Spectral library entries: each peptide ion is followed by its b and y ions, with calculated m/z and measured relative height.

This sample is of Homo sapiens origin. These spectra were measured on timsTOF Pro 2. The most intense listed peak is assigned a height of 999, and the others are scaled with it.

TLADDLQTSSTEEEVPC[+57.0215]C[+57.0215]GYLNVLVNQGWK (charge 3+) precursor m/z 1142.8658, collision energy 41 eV
• 401.203 — 999 = b_4,
• 518.272 — 150 = y_4,
• 632.315 — 287 = y_5,
• 731.383 — 137 = y_6,
• 844.468 — 150 = y_7,
• 904.435 — 342 = y_15^2+,
• 1170.663 — 602 = y_10,
• 1520.660 — 137 = b_14

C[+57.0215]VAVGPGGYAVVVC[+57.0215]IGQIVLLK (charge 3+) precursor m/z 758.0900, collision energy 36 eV
• 260.106 — 850 = b_2,
• 260.197 — 528 = y_2,
• 331.143 — 551 = b_3,
• 373.281 — 505 = y_3,
• 430.212 — 241 = b_4,
• 472.349 — 654 = y_4,
• 487.233 — 161 = b_5,
• 522.318 — 999 = y_9^2+,
• 584.286 — 907 = b_6,
• 585.433 — 643 = y_5,
• 698.329 — 321 = b_8,
• 713.492 — 482 = y_6,
• 770.513 — 505 = y_7,
• 861.392 — 459 = b_9,
• 883.598 — 666 = y_8,
• 932.429 — 608 = b_10,
• 1007.082 — 241 = y_20^2+,
• 1031.498 — 459 = b_11,
• 1043.628 — 264 = y_9,
• 1056.616 — 126 = y_21^2+,
• 1130.566 — 310 = b_12,
• 1142.697 — 976 = y_10,
• 1229.635 — 126 = b_13,
• 1241.765 — 562 = y_11

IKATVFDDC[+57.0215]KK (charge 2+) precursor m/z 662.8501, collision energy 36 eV
• 435.238 — 670 = y_3,
• 550.265 — 341 = y_4,
• 660.408 — 164 = b_6,
• 665.292 — 443 = y_5,
• 812.361 — 291 = y_6,
• 911.429 — 278 = y_7,
• 1012.477 — 999 = y_8,
• 1083.514 — 948 = y_9

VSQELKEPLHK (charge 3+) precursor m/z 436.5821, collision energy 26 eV
• 284.172 — 734 = y_2,
• 376.227 — 132 = y_6^2+,
• 494.309 — 385 = y_4,
• 604.835 — 999 = y_10^2+,
• 623.351 — 325 = y_5,
• 751.446 — 373 = y_6,
• 864.530 — 554 = y_7,
• 993.573 — 541 = y_8

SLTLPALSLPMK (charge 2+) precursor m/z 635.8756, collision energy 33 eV
• 302.171 — 591 = b_3,
• 375.206 — 999 = y_3,
• 488.290 — 396 = y_4,
• 575.322 — 71 = y_5,
• 583.345 — 219 = b_6,
• 688.406 — 142 = y_6,
• 856.496 — 349 = y_8,
• 969.580 — 124 = y_9,
• 1070.628 — 124 = y_10

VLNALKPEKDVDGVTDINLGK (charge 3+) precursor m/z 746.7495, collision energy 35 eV
• 317.218 — 342 = y_3,
• 327.203 — 555 = b_3,
• 380.714 — 620 = y_7^2+,
• 398.240 — 916 = b_4,
• 430.248 — 906 = y_8^2+,
• 431.261 — 370 = y_4,
• 433.261 — 268 = b_8^2+,
• 511.324 — 601 = b_5,
• 544.345 — 786 = y_5,
• 554.822 — 953 = b_10^2+,
• 565.806 — 435 = y_11^2+,
• 604.356 — 435 = b_11^2+,
• 639.419 — 222 = b_6,
• 659.372 — 148 = y_6,
• 661.869 — 999 = b_12^2+,
• 687.367 — 583 = y_13^2+,
• 690.380 — 351 = b_13^2+,
• 739.914 — 240 = b_14^2+,
• 760.420 — 675 = y_7,
• 800.415 — 398 = y_15^2+,
• 847.952 — 111 = b_16^2+,
• 859.488 — 407 = y_8,
• 864.462 — 389 = y_16^2+,
• 865.514 — 213 = b_8,
• 916.510 — 453 = y_9,
• 921.004 — 351 = y_17^2+,
• 956.523 — 407 = y_18^2+,
• 961.515 — 213 = b_18^2+,
• 993.609 — 518 = b_9,
• 1013.544 — 851 = y_19^2+,
• 1031.537 — 574 = y_10,
• 1070.086 — 666 = y_20^2+,
• 1108.636 — 657 = b_10,
• 1130.605 — 213 = y_11,
• 1207.704 — 92 = b_11,
• 1245.632 — 333 = y_12,
• 1379.753 — 250 = b_13,
• 1599.822 — 194 = y_15

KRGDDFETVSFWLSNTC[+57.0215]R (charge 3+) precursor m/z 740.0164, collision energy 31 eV
• 335.150 — 117 = y_2,
• 424.698 — 250 = b_7^2+,
• 436.197 — 104 = y_3,
• 457.252 — 237 = b_4,
• 468.721 — 87 = y_7^2+,
• 475.222 — 333 = b_8^2+,
• 524.757 — 191 = b_9^2+,
• 542.256 — 58 = y_8^2+,
• 550.240 — 171 = y_4,
• 568.273 — 191 = b_10^2+,
• 572.279 — 96 = b_5,
• 637.272 — 999 = y_5,
• 641.807 — 579 = b_11^2+,
• 685.830 — 275 = y_11^2+,
• 719.347 — 42 = b_6,
• 734.846 — 46 = b_12^2+,
• 750.351 — 333 = y_12^2+,
• 750.356 — 212 = y_6,
• 791.388 — 329 = b_13^2+,
• 891.926 — 204 = b_15^2+,
• 936.436 — 233 = y_7,
• 942.450 — 366 = b_16^2+,
• 949.437 — 50 = b_8,
• 1048.506 — 233 = b_9,
• 1135.538 — 92 = b_10,
• 1170.536 — 42 = y_9,
• 1282.606 — 337 = b_11,
• 1468.686 — 133 = b_12

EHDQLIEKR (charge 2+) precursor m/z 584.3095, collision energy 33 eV
• 432.257 — 999 = y_3,
• 623.278 — 640 = b_5,
• 658.425 — 692 = y_5,
• 786.483 — 845 = y_6,
• 865.405 — 538 = b_7

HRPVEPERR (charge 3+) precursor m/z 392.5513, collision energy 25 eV
• 294.167 — 231 = b_2,
• 441.743 — 999 = y_7^2+,
• 460.263 — 204 = y_3,
• 490.288 — 268 = b_4,
• 501.267 — 92 = b_8^2+,
• 557.315 — 453 = y_4,
• 619.331 — 444 = b_5,
• 686.358 — 92 = y_5

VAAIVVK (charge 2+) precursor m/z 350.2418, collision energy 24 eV
• 246.181 — 799 = y_2,
• 345.250 — 583 = y_3,
• 355.234 — 350 = b_4,
• 454.302 — 999 = b_5,
• 529.371 — 782 = y_5,
• 600.408 — 166 = y_6

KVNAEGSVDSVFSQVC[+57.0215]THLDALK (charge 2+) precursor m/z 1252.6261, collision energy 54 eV
• 331.234 — 999 = y_3,
• 559.345 — 450 = y_5,
• 686.347 — 744 = b_7,
• 900.442 — 470 = b_9,
• 1086.543 — 196 = b_11

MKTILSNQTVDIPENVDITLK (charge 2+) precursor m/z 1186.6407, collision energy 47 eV
• 474.329 — 782 = y_4,
• 587.359 — 543 = b_5,
• 802.467 — 999 = y_7,
• 1028.562 — 825 = y_9,
• 1231.635 — 217 = b_11,
• 1256.673 — 652 = y_11,
• 1698.891 — 434 = y_15

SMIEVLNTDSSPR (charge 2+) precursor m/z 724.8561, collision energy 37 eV
• 219.080 — 731 = b_2,
• 332.164 — 877 = b_3,
• 359.204 — 853 = y_3,
• 446.236 — 317 = y_4,
• 461.206 — 779 = b_4,
• 560.275 — 999 = b_5,
• 662.310 — 779 = y_6,
• 673.359 — 975 = b_6,
• 776.353 — 682 = y_7,
• 889.437 — 999 = y_8,
• 1117.548 — 901 = y_10,
• 1230.632 — 292 = y_11

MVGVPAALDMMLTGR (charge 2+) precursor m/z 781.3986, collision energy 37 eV
• 231.116 — 139 = b_2,
• 288.138 — 938 = b_3,
• 333.188 — 60 = y_3,
• 387.206 — 380 = b_4,
• 446.272 — 188 = y_4,
• 484.259 — 45 = b_5,
• 555.296 — 116 = b_6,
• 577.313 — 190 = y_5,
• 626.333 — 80 = b_7,
• 708.353 — 215 = y_6,
• 739.417 — 51 = b_8,
• 823.380 — 109 = y_7,
• 936.464 — 166 = y_8,
• 1007.501 — 123 = y_9,
• 1078.538 — 72 = y_10,
• 1116.525 — 43 = b_11,
• 1175.591 — 999 = y_11,
• 1229.609 — 38 = b_12,
• 1274.660 — 45 = y_12,
• 1331.681 — 174 = y_13